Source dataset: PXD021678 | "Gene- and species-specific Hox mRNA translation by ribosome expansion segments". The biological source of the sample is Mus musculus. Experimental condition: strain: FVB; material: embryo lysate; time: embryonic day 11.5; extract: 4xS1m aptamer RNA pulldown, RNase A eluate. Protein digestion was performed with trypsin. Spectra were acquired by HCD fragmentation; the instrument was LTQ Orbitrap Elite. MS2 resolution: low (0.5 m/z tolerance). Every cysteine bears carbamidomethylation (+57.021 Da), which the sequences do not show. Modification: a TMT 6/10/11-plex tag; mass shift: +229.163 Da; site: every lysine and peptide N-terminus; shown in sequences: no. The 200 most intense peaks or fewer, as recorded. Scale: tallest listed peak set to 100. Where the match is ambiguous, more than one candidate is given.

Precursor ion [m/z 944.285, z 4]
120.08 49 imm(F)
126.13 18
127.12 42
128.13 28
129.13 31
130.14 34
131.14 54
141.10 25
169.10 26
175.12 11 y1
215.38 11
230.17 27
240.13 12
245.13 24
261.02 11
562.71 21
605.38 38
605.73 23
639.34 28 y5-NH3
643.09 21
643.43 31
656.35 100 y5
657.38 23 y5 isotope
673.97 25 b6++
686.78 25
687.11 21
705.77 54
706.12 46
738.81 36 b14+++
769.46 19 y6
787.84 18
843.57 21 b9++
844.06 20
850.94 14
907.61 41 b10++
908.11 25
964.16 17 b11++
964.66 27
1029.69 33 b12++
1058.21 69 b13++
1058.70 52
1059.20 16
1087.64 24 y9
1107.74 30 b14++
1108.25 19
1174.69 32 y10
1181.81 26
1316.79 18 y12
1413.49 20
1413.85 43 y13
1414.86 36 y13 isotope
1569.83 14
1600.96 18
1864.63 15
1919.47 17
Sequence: GTKPFKPLEQLMGVFPAASGNFLPPTWR
Conf.: 99%
Mods: only the fixed ones
Elemental formula: C170[13C]12H280N39[15N]3O42S
Monoisotopic mass: 3773.1100 Da
Bond coverage: 14 of 27
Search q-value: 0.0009
Protein: 5'-3' exoribonuclease 2 (Xrn2, Q9DBR1)
Position in protein: 588-615
Measured neutral mass: 3773.111 Da